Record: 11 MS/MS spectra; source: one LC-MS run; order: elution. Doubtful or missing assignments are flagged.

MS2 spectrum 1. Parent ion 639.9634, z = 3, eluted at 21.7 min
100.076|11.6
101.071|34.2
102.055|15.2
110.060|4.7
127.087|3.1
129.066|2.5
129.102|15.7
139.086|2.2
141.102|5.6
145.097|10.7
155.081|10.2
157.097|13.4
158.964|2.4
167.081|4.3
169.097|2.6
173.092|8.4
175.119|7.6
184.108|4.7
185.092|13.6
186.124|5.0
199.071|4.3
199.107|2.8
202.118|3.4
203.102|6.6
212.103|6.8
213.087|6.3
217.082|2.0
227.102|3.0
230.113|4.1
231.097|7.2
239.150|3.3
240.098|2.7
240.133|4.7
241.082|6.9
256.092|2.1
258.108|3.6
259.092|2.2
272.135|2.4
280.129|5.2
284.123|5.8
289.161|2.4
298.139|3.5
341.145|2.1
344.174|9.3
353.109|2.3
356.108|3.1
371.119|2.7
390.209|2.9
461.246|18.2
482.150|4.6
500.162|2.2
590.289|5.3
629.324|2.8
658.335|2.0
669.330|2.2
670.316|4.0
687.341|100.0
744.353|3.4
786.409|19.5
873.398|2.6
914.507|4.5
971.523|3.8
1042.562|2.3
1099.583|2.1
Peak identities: [(175.12, "y1 +R"), (289.16, "y2 +N"), (390.21, "y3 +T"), (461.25, "y4 +A"), (590.29, "y5 +E"), (687.34, "y6 +P"), (344.17, "y6++"), (786.41, "y7 +V"), (914.51, "y8 +K"), (1042.56, "y9 +Q"), (658.34, "y11++ +SE(+57.02)"), (744.35, "y13++ +DG"), (873.40, "y15++ +EE"), (173.09, "b2 +AT"), (272.14, "y2-NH3"), (669.33, "y6-H2O"), (670.32, "y6-NH3"), (155.08, "b2-H2O"), (284.12, "b3-H2O"), (145.10, "a2"), (199.11, "int PE-CO"), (203.10, "int TE-CO"), (213.09, "int TE-H2O"), (227.10, "int PE"), (231.10, "int TE"), (241.08, "int EE-H2O"), (259.09, "int EE"), (280.13, "int PEA-H2O"), (298.14, "int PEA"), (101.07, "imm Q"), (102.06, "imm E")]
Match: ATEEDGSE(+57.02)QKVPEATNR 0.25; alternatively (+57.02)-ATEEDGSEQKVPEATNR 0.20; alternatively ATEED(+57.02)GSEQKVPEATNR 0.10; alternatively ATEEDGSEQK(+57.02)VPEATNR 0.10; alternatively something unlisted 0.35
Too few site-determining ions to place the modification firmly.
Measured neutral mass: 1916.868 Da

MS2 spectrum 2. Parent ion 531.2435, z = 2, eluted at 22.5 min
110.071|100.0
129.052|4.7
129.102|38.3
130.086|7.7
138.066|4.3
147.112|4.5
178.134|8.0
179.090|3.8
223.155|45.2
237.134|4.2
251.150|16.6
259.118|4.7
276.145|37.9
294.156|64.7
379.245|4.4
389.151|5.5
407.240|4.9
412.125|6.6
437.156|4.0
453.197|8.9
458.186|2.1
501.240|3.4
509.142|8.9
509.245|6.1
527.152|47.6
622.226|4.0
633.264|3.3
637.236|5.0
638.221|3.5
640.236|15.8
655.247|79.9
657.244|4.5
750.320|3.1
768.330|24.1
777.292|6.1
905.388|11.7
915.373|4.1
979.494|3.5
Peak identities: [(147.11, "y1 +K"), (655.25, "y5"), (768.33, "y6 +I"), (905.39, "y7 +H"), (453.20, "y7++"), (294.16, "b3 +GVH"), (407.24, "b4 +I"), (915.37, "b8"), (458.19, "b8++"), (130.09, "y1-NH3"), (637.24, "y5-H2O"), (638.22, "y5-NH3"), (750.32, "y6-H2O"), (276.15, "b3-H2O"), (129.10, "a2"), (379.25, "a4"), (223.16, "int HI-CO"), (237.13, "int VH"), (251.15, "int HI"), (509.14, "int PNC(+57.02)D(+21.98)"), (110.07, "imm H")]
Match: GVHIPNC(+57.02)DK plus a sodium ion in place of a proton (+21.982 Da), site not determined 0.90
Measured neutral mass: 1060.472 Da

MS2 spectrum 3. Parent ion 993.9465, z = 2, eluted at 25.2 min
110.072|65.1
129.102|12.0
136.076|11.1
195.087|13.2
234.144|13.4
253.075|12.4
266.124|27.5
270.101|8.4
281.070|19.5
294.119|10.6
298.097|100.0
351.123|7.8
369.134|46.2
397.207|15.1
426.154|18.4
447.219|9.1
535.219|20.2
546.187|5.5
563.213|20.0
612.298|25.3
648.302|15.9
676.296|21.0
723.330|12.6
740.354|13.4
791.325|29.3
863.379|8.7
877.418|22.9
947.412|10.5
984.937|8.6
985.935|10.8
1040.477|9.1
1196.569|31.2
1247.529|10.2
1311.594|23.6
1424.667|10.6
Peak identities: [(234.14, "y2 +SK"), (397.21, "y3 +Y"), (612.30, "y6 +GGT"), (740.35, "y7 +Q"), (877.42, "y8 +H"), (1040.48, "y9 +Y"), (1196.57, "y11 +GV"), (1311.59, "y12 +N(+0.98)"), (1424.67, "y13 +L"), (298.10, "b2 +C(+57.02)H"), (369.13, "b3 +A"), (426.15, "b4 +G"), (563.21, "b5 +H"), (676.30, "b6 +L"), (791.33, "b7 +N(+0.98)"), (947.41, "b9 +GV"), (1247.53, "b11 +YH"), (129.10, "y1-H2O"), (723.33, "y7-NH3"), (351.12, "b3-H2O"), (270.10, "a2"), (535.22, "a5"), (648.30, "a6"), (984.94, "p-H2O++"), (195.09, "int GH"), (266.12, "int HQ"), (110.07, "imm H"), (136.08, "imm Y")]
Match: C(+57.02)HAGHLN(+0.98)GVYHQGGTYSK 0.99
Mods: carbamidomethylation on C1 and deamidation on N7
Elemental formula: C85H123N27O27S
Intensity explained: 89%
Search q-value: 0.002
Measured neutral mass: 1985.878 Da

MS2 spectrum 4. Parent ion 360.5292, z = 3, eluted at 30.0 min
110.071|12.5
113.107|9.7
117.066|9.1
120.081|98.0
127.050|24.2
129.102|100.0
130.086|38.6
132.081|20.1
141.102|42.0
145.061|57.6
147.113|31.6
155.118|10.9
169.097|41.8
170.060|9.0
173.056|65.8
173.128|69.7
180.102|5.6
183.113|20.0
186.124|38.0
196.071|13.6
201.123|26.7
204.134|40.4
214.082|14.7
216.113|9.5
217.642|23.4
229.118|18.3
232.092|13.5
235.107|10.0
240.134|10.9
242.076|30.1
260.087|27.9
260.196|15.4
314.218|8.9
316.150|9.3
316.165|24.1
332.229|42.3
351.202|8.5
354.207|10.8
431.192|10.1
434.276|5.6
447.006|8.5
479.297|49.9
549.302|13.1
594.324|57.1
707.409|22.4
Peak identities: [(147.11, "y1 +K"), (332.23, "y2 +K(+57.02)"), (479.30, "y3 +F"), (594.32, "y4 +D"), (707.41, "y5 +L"), (354.21, "y5++"), (229.12, "b2 +ID"), (129.10, "y1-H2O"), (130.09, "y1-NH3"), (314.22, "y2-H2O"), (201.12, "a2"), (242.08, "int DGS-H2O"), (260.09, "int DGS"), (316.15, "int SLD"), (120.08, "imm F")]
Match: IDGSLDFK(+57.02)K 0.75; alternatively something unlisted 0.25
Measured neutral mass: 1078.566 Da

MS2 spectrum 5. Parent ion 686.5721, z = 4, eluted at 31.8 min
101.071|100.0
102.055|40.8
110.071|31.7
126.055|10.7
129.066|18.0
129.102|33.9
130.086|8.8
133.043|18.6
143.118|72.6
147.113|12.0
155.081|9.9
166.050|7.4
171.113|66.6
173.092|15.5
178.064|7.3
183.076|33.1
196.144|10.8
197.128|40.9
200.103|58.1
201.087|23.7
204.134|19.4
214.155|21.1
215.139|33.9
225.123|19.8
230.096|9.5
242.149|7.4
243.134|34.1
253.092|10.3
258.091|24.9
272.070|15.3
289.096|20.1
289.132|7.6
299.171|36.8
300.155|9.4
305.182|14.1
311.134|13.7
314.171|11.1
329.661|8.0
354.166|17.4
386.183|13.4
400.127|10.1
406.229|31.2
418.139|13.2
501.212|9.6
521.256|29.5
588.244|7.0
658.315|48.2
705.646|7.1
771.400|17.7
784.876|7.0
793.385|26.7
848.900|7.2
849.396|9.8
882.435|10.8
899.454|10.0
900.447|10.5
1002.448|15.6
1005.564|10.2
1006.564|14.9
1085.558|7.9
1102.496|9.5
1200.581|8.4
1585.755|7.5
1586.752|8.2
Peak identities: [(147.11, "y1 +K"), (204.13, "y2 +G"), (305.18, "y3 +T"), (406.23, "y4 +T"), (521.26, "y5 +D"), (658.32, "y6 +H"), (329.66, "y6++"), (771.40, "y7 +I"), (899.45, "y8 +Q"), (1085.56, "y10 +SV"), (1200.58, "y11 +D"), (1585.76, "y14 +PC(+57.02)K"), (793.39, "y14++"), (1002.45, "y17++ +C(+57.02)Q(+0.98)E"), (171.11, "b2 +VA"), (299.17, "b3 +Q"), (129.10, "y1-H2O"), (130.09, "y1-NH3"), (882.44, "y8-NH3"), (784.88, "y14-NH3++"), (848.90, "y15-H2O++"), (849.40, "y15-NH3++"), (143.12, "a2"), (314.17, "int LEA"), (386.18, "int PC(+57.02)K"), (418.14, "int QC(+57.02)Q(+0.98)"), (501.21, "int PC(+57.02)KD"), (588.24, "int PC(+57.02)KDS"), (101.07, "imm Q"), (102.06, "imm E"), (110.07, "imm H"), (133.04, "imm C(cam)"), (1586.75, "y14 iso1")]
Match: VAQLEAQC(+57.02)Q(+0.98)EPC(+57.02)KDSVQIHDTTGK 0.80; alternatively VAQLEAQ(+0.98)C(+57.02)QEPC(+57.02)KDSVQIHDTTGK 0.10
Too few site-determining ions to place the modification firmly.
Measured neutral mass: 2742.259 Da

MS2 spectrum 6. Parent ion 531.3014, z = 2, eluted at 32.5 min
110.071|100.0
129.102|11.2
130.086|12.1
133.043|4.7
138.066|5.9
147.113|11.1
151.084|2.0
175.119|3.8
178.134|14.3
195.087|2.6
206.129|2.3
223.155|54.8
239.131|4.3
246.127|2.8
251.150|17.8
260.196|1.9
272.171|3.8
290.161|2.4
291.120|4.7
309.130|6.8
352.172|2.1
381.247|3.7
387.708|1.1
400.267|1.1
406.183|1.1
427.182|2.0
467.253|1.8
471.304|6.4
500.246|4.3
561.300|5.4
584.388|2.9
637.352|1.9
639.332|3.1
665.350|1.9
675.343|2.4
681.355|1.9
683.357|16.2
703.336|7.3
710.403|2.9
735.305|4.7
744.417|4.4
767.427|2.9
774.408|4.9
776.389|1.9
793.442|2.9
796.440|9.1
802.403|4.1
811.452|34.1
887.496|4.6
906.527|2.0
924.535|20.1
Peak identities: [(147.11, "y1 +K"), (260.20, "y2 +I"), (710.40, "y6"), (811.45, "y7 +T"), (924.54, "y8 +I"), (251.15, "b2 +HI"), (703.34, "b6"), (352.17, "b6++"), (802.40, "b7 +V"), (129.10, "y1-H2O"), (130.09, "y1-NH3"), (793.44, "y7-H2O"), (906.53, "y8-H2O"), (223.16, "a2"), (675.34, "a6"), (774.41, "a7"), (110.07, "imm H")]
Match: HITSLEVIK plus a sodium ion in place of a proton (+21.982 Da), site not determined 0.90
Measured neutral mass: 1060.588 Da

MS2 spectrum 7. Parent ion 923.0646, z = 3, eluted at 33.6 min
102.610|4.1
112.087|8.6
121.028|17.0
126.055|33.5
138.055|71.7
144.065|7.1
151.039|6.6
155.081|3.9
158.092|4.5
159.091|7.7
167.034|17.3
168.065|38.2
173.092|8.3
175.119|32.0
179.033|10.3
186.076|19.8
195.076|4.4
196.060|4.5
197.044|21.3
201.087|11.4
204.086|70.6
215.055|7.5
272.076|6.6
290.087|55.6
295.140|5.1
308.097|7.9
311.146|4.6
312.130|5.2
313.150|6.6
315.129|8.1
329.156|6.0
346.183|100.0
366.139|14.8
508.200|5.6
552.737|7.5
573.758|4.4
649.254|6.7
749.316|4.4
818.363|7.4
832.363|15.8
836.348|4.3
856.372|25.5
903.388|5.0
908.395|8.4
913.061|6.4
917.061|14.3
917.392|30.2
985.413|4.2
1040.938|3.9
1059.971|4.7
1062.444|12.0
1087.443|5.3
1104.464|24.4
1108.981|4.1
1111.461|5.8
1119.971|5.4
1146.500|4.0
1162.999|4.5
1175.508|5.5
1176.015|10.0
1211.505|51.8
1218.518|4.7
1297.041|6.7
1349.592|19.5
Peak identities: no assignments
Match: unidentified
Measured neutral mass: 2766.172 Da

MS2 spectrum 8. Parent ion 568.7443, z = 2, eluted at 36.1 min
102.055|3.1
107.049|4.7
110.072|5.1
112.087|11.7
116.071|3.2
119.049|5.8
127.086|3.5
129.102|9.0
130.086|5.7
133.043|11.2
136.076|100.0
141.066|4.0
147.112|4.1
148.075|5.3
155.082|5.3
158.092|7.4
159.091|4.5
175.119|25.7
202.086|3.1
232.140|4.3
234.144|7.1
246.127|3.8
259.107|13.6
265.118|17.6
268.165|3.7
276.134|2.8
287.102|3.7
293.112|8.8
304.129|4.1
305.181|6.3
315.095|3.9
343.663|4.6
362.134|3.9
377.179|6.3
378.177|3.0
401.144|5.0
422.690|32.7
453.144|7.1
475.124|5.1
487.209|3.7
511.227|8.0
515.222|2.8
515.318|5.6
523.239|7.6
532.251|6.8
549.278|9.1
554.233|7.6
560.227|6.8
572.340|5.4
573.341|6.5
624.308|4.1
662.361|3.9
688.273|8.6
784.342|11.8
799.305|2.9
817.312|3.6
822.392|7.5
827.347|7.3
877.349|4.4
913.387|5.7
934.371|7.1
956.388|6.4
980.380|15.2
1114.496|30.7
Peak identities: [(175.12, "y1 +R"), (232.14, "y2 +G"), (549.28, "y5 +PGY"), (662.36, "y6 +L"), (822.39, "y7 +C(+57.02)"), (487.21, "y8++ +E(+21.98)"), (315.10, "b2 +YE(+21.98)"), (475.12, "b3 +C(+57.02)"), (158.09, "y1-NH3"), (378.18, "y3-NH3"), (532.25, "y5-NH3"), (956.39, "y8-NH3"), (287.10, "a2"), (560.23, "p-NH3++"), (268.17, "int LPG"), (112.09, "imm R-NH3"), (133.04, "imm C(cam)"), (136.08, "imm Y")]
Match: YEC(+57.02)LPGYGR with a sodium ion in place of a proton (+21.982 Da) (unlocalised) 0.90
Measured neutral mass: 1135.474 Da

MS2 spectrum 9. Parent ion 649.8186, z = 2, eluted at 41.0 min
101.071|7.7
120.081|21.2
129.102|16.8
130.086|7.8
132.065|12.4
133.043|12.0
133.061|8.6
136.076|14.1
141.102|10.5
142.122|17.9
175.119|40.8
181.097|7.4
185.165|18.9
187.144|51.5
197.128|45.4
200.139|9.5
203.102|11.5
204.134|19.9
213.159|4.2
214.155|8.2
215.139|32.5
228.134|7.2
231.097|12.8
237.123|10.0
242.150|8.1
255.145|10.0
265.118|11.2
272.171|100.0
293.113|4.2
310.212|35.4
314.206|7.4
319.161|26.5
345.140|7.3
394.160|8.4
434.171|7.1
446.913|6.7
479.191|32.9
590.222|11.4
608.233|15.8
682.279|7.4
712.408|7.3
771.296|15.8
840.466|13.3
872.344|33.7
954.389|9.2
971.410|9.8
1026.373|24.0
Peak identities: [(319.16, "y2 +D(+57.02)K"), (479.19, "y3 +C(+57.02)"), (608.23, "y4 +E"), (771.30, "y5 +Y"), (872.34, "y6 +T"), (971.41, "y7 +V"), (215.14, "b2 +IT"), (129.10, "y1-H2O"), (130.09, "y1-NH3"), (590.22, "y4-H2O"), (954.39, "y7-NH3"), (197.13, "b2-H2O"), (310.21, "b3-H2O"), (187.14, "a2"), (185.17, "int LV-CO"), (213.16, "int LV"), (237.12, "int TY-CO"), (265.12, "int TY"), (293.11, "int YE"), (314.21, "int TLV"), (394.16, "int TYE"), (133.04, "imm C(cam)"), (136.08, "imm Y")]
Match: ITLVTYEC(+57.02)D(+57.02)K 0.70; alternatively ITLVTYEC(+57.02)DK(+57.02) 0.05; alternatively something unlisted 0.25
Too few site-determining ions to place the modification firmly.
Measured neutral mass: 1297.623 Da

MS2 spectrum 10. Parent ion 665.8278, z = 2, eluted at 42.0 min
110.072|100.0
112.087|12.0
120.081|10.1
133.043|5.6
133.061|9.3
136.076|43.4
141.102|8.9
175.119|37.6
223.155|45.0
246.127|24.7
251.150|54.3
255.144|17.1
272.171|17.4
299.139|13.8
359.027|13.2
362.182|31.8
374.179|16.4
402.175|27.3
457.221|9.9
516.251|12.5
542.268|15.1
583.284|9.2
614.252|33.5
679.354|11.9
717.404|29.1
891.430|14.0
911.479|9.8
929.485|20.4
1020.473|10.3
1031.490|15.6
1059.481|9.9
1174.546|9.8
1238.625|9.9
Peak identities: [(175.12, "y1 +R"), (272.17, "y2 +P"), (717.40, "y7"), (929.49, "y9 +PD"), (251.15, "b2 +HL"), (402.18, "b3 +E(+21.98)"), (614.25, "b5 +PD"), (1059.48, "b10"), (255.14, "y2-NH3"), (911.48, "y9-H2O"), (223.16, "a2"), (374.18, "a3"), (1031.49, "a10"), (110.07, "imm H"), (112.09, "imm R-NH3"), (120.08, "imm F")]
Match: HLEPDAFGGLPR with a sodium ion in place of a proton (+21.982 Da); the site is not settled 0.40; alternatively something unlisted 0.60
Measured neutral mass: 1329.641 Da

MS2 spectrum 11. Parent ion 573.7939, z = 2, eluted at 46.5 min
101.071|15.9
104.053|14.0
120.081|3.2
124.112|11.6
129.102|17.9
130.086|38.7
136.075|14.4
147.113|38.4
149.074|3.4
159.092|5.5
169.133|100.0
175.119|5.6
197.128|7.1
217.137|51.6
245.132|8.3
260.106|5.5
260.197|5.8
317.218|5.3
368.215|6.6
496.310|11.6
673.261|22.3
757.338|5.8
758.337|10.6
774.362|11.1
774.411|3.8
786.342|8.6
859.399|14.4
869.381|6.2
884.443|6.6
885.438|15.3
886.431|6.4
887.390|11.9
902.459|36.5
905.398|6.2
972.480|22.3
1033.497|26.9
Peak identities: [(147.11, "y1 +K"), (260.20, "y2 +I"), (902.46, "y7"), (1033.50, "y8 +M"), (245.13, "b2 +LM"), (673.26, "b5 +QYD(+21.98)"), (786.34, "b6 +I"), (887.39, "b7 +T"), (129.10, "y1-H2O"), (130.09, "y1-NH3"), (884.44, "y7-H2O"), (885.44, "y7-NH3"), (869.38, "b7-H2O"), (217.14, "a2"), (859.40, "a7"), (260.11, "int MQ"), (101.07, "imm Q"), (104.05, "imm M"), (136.08, "imm Y")]
Match: LMQYDITIK, carrying a sodium ion in place of a proton (+21.982 Da) at an undetermined site 0.90
Measured neutral mass: 1145.573 Da

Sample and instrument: Sample organism: Mus musculus. The study used heparin affinity proteomics to identify heparin-binding proteins in pancreas and plasma of normal mice and mice with caerulein-induced acute pancreatitis. This dataset covers the heparin-bound fraction of plasma from normal mice and mice with acute pancreatitis. Peptides were produced with trypsin as the protease. The mass spectrometer used for acquisition was Q Exactive.